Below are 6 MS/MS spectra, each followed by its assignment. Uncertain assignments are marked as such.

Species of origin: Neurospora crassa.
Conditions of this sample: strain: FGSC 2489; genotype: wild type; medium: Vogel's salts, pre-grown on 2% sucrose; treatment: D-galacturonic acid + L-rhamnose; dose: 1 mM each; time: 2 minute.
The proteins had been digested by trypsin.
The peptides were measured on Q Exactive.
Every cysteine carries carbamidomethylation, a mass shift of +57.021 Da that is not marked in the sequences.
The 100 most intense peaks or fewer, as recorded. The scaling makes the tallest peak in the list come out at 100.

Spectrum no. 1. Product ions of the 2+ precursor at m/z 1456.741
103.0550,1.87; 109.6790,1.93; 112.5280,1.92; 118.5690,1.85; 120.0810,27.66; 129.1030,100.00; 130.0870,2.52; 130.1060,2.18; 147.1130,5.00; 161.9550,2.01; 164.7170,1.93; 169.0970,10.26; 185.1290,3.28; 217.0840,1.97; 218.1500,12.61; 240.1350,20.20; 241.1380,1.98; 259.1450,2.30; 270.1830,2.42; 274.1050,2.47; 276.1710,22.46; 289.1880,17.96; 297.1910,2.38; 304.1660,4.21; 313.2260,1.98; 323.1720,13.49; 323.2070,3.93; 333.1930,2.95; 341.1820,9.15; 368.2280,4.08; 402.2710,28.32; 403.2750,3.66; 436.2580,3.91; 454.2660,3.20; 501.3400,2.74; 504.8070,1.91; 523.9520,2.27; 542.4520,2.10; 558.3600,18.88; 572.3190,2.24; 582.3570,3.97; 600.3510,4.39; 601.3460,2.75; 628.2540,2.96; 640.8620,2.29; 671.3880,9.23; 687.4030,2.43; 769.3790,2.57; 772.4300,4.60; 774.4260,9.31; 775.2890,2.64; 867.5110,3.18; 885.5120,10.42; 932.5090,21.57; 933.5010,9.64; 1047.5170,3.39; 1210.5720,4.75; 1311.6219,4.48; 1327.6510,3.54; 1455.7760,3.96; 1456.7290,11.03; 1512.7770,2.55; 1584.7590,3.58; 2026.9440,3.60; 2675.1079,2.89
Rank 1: VGFKPAATIGQEQTTATYDGTSEGVLAAK picked at isotope +1 (0.95)
Annotated peaks: 120.08 (imm F); 129.10 (a2); 130.09 (y1-NH3); 130.11 (a2 isotope); 147.11 (y1); 169.10 (int. PA); 185.13 (int. LA); 217.08 (int. SE); 218.15 (y2); 240.14 (int. PAA); 241.14 (int. PAA isotope); 270.18 (int. GVL); 274.11 (int. DGT); 276.17 (a3); 289.19 (y3); 297.19 (int. KPA); 304.17 (b3); 333.19 (int. GFK); 341.18 (int. PAAT); 368.23 (int. KPAA); 402.27 (y4); 403.28 (y4 isotope); 454.27 (int. PAATI); 501.34 (y5); 558.36 (y6); 600.35 (b6); 671.39 (b7); 687.40 (y7); 772.43 (b8); 774.43 (y8); 867.51 (b9-H2O); 885.51 (b9); 932.51 (y10); 1047.52 (y11); 1210.57 (y12); 1311.62 (y13); 1512.78 (b15-NH3); 1584.76 (y16); 2026.94 (y20)

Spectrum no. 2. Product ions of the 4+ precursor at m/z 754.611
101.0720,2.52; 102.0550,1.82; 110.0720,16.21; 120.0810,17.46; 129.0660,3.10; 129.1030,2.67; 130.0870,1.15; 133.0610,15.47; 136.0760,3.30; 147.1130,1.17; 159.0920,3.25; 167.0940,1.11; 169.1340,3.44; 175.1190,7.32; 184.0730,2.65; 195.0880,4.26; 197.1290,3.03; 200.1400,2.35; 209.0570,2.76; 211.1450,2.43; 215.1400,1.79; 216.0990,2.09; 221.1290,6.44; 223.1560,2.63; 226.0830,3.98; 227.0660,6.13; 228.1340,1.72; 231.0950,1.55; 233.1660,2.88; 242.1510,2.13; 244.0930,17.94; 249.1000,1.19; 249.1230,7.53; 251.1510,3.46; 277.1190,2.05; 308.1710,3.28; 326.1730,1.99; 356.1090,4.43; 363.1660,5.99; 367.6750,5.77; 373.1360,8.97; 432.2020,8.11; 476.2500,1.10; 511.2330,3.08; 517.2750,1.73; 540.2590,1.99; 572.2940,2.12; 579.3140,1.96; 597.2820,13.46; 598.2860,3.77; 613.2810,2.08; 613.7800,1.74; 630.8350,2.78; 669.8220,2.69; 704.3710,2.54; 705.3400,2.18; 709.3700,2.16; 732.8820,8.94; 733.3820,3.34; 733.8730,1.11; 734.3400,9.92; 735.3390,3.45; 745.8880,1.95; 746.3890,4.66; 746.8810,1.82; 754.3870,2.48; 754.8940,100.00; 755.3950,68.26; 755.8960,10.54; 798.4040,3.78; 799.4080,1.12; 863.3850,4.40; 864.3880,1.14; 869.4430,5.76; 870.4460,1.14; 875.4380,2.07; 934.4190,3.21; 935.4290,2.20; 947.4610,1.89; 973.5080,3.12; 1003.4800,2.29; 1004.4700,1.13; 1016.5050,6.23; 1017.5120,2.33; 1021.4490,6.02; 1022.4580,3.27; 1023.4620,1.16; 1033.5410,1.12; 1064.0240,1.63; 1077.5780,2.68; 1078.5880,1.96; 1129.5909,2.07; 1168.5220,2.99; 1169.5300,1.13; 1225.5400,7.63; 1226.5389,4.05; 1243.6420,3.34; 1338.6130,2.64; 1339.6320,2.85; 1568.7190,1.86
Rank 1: DQEFLQQHLGHITELGFSAEHGSFMR picked at isotope +1 (0.95)
Annotated peaks: 101.07 (imm Q); 102.06 (imm E); 110.07 (imm H); 120.08 (imm F); 167.09 (int. GH-CO); 175.12 (y1); 195.09 (int. GH); 197.13 (int. IT-H2O); 215.14 (int. IT); 216.10 (a2); 223.16 (int. HL-CO); 226.08 (b2-H2O); 227.07 (b2-NH3); 242.15 (int. LQ); 244.09 (b2); 249.12 (int. EF-CO); 251.15 (int. HL); 277.12 (int. EF); 308.17 (int. HLG); 356.11 (b3-NH3); 363.17 (int. GFSA); 367.68 (y6^2); 373.14 (b3); 432.20 (y7^2); 511.23 (y9^2); 517.28 (int. FLQQ); 540.26 (y4); 597.28 (y5); 598.29 (y5 isotope); 613.28 (y11^2); 613.78 (y11^2 isotope); 669.82 (y12^2); 734.34 (y6); 735.34 (y6 isotope); 863.39 (y7); 864.39 (y7 isotope); 934.42 (y8); 935.43 (y8 isotope); 1021.45 (y9); 1022.46 (y9 isotope); 1023.46 (y9 2nd isotope); 1168.52 (y10); 1169.53 (y10 isotope); 1225.54 (y11); 1226.54 (y11 isotope); 1338.61 (y12); 1568.72 (y14)

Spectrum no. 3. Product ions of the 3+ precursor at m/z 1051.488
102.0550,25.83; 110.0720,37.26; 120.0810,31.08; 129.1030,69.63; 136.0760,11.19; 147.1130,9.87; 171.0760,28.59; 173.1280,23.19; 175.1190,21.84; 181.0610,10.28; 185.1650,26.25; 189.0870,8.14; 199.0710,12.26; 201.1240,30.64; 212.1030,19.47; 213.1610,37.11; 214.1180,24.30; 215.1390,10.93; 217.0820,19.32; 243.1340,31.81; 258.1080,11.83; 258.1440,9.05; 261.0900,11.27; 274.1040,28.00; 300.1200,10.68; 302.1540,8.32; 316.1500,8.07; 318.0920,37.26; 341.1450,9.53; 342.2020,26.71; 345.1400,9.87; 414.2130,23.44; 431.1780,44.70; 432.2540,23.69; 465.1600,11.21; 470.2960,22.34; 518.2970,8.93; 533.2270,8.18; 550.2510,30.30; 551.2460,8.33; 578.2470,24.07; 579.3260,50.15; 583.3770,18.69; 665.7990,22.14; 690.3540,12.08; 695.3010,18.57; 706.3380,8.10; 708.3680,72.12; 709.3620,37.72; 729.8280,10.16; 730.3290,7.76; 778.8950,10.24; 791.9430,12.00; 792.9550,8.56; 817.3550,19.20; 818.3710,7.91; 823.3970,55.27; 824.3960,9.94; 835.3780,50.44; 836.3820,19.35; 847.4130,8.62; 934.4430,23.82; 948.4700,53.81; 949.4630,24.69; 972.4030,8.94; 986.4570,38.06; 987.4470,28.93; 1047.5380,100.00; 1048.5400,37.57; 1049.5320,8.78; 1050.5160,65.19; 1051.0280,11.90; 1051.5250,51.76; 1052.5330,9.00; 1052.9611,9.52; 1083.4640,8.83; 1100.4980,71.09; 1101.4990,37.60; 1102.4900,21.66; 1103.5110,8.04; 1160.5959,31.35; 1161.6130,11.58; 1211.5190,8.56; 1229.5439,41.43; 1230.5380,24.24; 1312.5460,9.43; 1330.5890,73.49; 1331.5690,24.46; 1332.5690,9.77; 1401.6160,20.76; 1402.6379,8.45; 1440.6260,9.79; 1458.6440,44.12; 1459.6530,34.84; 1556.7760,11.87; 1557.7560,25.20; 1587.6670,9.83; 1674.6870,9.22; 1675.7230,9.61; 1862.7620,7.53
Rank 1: LSDDFKEIVIESTSEGATENYDEFREK picked at isotope +1 (0.99)
Annotated peaks: 102.06 (imm E); 120.08 (imm F); 129.10 (y1-H2O); 136.08 (imm Y); 147.11 (y1); 171.08 (int. ST-H2O); 173.13 (a2); 185.17 (int. IV-CO); 189.09 (int. ST); 199.07 (int. ES-H2O); 201.12 (b2); 213.16 (int. IV); 215.14 (int. EI-CO); 217.08 (int. ES); 243.13 (int. EI); 258.11 (int. EGA); 258.14 (y2-H2O); 274.10 (int. SEG); 316.15 (b3); 318.09 (int. SDD); 342.20 (int. EIV); 345.14 (int. TEN); 431.18 (b4); 432.25 (y3); 465.16 (int. SDDF); 470.30 (int. KEIV); 518.30 (int. FKEI); 550.25 (a5); 578.25 (b5); 579.33 (y4); 665.80 (y10^2); 690.35 (y5-H2O); 706.34 (b6); 708.37 (y5); 729.83 (y12^2); 730.33 (y12^2 isotope); 823.40 (y6); 824.40 (y6 isotope); 835.38 (b7); 836.38 (b7 isotope); 847.41 (b15^2); 948.47 (b8); 986.46 (y7); 1047.54 (b9); 1048.54 (b9 isotope); 1083.46 (y8-NH3); 1100.50 (y8); 1101.50 (y8 isotope); 1211.52 (y9-H2O); 1229.54 (y9); 1230.54 (y9 isotope); 1330.59 (y10); 1401.62 (y11); 1440.63 (y12-H2O); 1458.64 (y12); 1459.65 (y12 isotope)

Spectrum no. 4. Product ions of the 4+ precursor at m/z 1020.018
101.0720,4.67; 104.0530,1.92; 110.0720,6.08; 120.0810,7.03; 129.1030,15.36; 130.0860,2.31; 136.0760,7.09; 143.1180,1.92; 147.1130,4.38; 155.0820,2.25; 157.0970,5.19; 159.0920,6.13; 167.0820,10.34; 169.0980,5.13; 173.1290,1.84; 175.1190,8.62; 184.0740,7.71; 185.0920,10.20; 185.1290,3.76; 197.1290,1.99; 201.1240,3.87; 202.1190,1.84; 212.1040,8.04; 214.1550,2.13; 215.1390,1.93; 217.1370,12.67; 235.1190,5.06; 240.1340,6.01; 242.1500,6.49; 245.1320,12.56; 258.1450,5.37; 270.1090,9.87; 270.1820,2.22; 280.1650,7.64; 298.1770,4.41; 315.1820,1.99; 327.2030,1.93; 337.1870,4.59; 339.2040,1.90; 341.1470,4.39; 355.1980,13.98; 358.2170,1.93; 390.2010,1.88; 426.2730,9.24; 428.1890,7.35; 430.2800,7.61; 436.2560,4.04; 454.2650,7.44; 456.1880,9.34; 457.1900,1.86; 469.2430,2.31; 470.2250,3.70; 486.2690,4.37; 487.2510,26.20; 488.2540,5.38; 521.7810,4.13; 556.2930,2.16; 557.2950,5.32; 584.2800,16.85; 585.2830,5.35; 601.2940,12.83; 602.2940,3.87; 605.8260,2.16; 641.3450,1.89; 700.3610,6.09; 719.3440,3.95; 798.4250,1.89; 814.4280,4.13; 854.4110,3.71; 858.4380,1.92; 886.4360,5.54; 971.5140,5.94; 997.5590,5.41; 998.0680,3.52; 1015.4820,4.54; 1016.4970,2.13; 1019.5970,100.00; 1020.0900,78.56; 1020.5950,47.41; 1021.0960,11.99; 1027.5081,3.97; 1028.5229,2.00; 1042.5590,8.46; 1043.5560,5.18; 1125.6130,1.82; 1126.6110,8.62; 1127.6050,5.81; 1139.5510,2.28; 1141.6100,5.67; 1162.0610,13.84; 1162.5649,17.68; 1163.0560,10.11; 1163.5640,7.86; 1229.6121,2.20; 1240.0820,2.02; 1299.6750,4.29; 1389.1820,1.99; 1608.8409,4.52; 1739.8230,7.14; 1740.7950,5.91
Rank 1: MLLQKEDLAVSAPSLGVPGDWKPHFETIEWVNPNEK picked at isotope +2 (0.99)
Annotated peaks: 101.07 (imm Q); 104.05 (imm M); 110.07 (imm H); 120.08 (imm F); 129.10 (y1-H2O); 130.09 (y1-NH3); 147.11 (y1); 159.09 (imm W); 217.14 (a2); 235.12 (y4-H2O^2); 245.13 (b2); 258.15 (y2-H2O); 270.11 (int. PGD); 270.18 (int. LGV); 280.17 (int. PSL-H2O); 298.18 (int. PSL); 341.15 (int. PNE); 355.20 (int. VSAP); 358.22 (b3); 390.20 (y3); 454.27 (int. PSLGV); 456.19 (int. PGDW); 457.19 (int. PGDW isotope); 469.24 (b4-NH3); 470.23 (y4-NH3); 486.27 (b4); 487.25 (y4); 488.25 (y4 isotope); 521.78 (b9^2); 584.28 (int. PGDWK); 585.28 (int. PGDWK isotope); 601.29 (y5); 602.29 (y5 isotope); 605.83 (b11-H2O^2); 641.35 (b12-H2O^2); 700.36 (y6); 858.44 (b7); 886.44 (y7); 971.51 (b8); 1015.48 (y8); 1027.51 (y16^2); 1042.56 (b9); 1043.56 (b9 isotope); 1141.61 (b10); 1162.06 (y19^2); 1162.56 (y19^2 isotope); 1229.61 (y10); 1240.08 (y21^2); 1299.68 (b12); 1739.82 (y14)

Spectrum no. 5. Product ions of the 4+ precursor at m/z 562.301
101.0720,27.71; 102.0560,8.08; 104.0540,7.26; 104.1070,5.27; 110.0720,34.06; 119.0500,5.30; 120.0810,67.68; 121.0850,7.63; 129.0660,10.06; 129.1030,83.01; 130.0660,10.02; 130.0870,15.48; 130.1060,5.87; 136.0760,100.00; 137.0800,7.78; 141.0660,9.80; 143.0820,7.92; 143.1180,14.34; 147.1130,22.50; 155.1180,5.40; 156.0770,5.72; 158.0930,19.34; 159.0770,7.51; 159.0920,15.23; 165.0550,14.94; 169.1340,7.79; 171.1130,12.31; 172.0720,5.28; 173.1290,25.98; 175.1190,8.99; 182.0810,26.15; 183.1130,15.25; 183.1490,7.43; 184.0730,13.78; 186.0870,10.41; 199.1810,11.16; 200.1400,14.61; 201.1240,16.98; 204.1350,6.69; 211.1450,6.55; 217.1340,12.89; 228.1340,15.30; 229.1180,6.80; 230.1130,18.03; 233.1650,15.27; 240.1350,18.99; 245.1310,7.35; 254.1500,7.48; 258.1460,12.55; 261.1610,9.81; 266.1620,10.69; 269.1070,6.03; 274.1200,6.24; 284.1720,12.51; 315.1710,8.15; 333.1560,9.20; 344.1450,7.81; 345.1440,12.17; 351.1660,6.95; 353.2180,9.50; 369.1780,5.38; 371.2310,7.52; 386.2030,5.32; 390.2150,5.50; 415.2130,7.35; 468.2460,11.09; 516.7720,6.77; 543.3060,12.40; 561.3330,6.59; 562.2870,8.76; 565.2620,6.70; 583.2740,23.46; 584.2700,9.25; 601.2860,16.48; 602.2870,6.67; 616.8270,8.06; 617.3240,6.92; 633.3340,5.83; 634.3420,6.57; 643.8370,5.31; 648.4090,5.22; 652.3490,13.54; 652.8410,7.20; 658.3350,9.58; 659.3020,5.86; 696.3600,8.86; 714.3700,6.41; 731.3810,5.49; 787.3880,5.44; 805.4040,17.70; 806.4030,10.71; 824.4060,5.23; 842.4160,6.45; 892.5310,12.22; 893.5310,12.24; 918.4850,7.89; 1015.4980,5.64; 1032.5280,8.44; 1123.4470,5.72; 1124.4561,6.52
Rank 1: EKIDDLQVASLNLFDKMHK picked at isotope +2 (0.99)
Annotated peaks: 101.07 (imm Q); 102.06 (a1); 104.05 (imm M); 110.07 (imm H); 120.08 (imm F); 121.09 (imm F isotope); 129.10 (y1-H2O); 130.09 (y1-NH3); 130.11 (y1-H2O isotope); 147.11 (y1); 240.14 (b2-H2O); 258.15 (b2); 266.16 (y2-H2O); 284.17 (y2); 344.15 (int. IDD); 353.22 (b3-H2O); 371.23 (b3); 386.20 (int. QVAS); 415.21 (y3); 468.25 (b4-H2O); 516.77 (y8^2); 543.31 (y4); 583.27 (b5-H2O); 601.29 (b5); 602.29 (b5 isotope); 616.83 (y10^2); 617.32 (y10^2 isotope); 643.84 (y11-NH3^2); 652.35 (y11^2); 658.34 (y5); 696.36 (b6-H2O); 714.37 (b6); 787.39 (y6-H2O); 805.40 (y6); 806.40 (y6 isotope); 824.41 (b7-H2O); 842.42 (b7); 918.49 (y7); 1015.50 (y8-NH3); 1032.53 (y8)

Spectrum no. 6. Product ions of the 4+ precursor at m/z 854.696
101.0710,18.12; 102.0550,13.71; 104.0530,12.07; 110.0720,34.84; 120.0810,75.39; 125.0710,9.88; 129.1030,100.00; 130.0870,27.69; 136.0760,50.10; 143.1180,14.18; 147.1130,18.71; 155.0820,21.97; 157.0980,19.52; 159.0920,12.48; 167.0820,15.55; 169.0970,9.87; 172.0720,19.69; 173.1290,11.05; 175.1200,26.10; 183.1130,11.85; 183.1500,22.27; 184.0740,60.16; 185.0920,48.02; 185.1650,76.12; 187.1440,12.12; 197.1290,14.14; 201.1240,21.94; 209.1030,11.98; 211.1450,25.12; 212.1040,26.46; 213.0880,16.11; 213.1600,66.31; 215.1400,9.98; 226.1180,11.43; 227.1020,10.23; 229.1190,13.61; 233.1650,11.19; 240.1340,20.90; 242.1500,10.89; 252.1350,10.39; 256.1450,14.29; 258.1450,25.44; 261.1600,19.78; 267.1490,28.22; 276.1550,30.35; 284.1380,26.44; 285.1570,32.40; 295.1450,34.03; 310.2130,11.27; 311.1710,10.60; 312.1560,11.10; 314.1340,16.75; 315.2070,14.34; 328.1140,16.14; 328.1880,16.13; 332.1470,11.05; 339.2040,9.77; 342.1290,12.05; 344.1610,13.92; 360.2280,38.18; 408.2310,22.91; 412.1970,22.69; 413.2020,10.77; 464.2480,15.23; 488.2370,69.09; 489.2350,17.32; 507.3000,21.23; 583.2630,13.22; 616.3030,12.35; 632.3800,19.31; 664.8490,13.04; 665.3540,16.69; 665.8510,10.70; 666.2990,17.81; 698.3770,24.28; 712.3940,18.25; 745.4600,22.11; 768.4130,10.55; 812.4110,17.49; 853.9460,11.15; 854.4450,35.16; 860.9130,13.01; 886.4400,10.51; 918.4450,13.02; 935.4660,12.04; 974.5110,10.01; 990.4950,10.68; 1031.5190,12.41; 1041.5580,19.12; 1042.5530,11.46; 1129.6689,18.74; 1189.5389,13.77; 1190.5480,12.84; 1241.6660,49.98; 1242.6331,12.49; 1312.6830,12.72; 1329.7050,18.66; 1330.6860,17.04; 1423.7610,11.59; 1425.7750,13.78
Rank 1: VIFFLPWQGNTIAGTTDEPATITKNPLPDEK picked at isotope +2 (0.60); VIFFLPWQGN[Deamidated]TIAGTTDEPATITKNPLPDEK picked at isotope +1 (0.25); other (0.15)
The extra dalton could be deamidation or an isotope peak.
Annotated peaks, assuming the first: 101.07 (imm Q); 102.06 (imm E); 120.08 (imm F); 129.10 (y1-H2O); 130.09 (y1-NH3); 147.11 (y1); 159.09 (imm W); 185.17 (a2); 213.16 (b2); 242.15 (int. IAG); 258.15 (y2-H2O); 276.16 (y2); 342.13 (int. DEP); 360.23 (b3); 408.23 (int. IFF); 412.20 (int. PWQ); 413.20 (int. PWQ isotope); 488.24 (y4); 507.30 (b4); 583.26 (int. PWQGN); 698.38 (y6); 712.39 (y13^2); 768.41 (y14-NH3^2); 812.41 (y7); 935.47 (y17^2); 990.50 (y19-H2O^2); 1041.56 (y9); 1042.55 (y9 isotope); 1423.76 (y13)